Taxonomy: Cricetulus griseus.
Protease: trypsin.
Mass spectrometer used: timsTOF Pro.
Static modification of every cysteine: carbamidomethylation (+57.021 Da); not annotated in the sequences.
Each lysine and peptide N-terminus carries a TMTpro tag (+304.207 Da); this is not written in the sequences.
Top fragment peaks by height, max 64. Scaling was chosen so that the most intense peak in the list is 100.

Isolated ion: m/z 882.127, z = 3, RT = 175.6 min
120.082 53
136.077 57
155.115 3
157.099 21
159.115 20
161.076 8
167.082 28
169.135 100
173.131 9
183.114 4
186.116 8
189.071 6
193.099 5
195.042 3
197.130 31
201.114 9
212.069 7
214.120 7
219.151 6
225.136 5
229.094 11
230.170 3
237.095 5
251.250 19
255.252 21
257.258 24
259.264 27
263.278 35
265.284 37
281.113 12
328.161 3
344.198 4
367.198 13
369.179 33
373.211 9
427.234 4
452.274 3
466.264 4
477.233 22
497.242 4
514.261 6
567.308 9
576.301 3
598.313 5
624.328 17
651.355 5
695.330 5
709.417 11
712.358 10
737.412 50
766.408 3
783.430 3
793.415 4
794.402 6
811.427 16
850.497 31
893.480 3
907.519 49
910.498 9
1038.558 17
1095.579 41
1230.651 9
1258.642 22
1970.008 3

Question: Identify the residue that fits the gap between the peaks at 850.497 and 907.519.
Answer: A residue mass of 57.021, that of glycine (G), matches the observed gap of 57.022.

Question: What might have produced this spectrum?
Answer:
1. FDGILGMGYPSISVNNVVPVFD (confidence 99%)

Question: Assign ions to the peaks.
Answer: 136.08 immonium Y; 120.08 immonium F; 737.41 b4; 907.52 b6; 1095.58 b8; 850.50 b5; 477.23 y4; 1258.64 b9; 624.33 b3; 1038.56 b7; 281.11 y2; 709.42 a4; 1230.65 a9; 567.31 b2; 344.20 int. PVF; 576.30 y5; 328.16 int. VNN; 1970.01 b16

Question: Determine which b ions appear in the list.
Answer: b2, b3, b4, b5, b6, b7, b8, b9 and b16.

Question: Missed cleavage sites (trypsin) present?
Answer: None.

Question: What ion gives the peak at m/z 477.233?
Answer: The ion observed at m/z 477.233 is y4. It represents the last 4 residues (PVFD), charge 1+.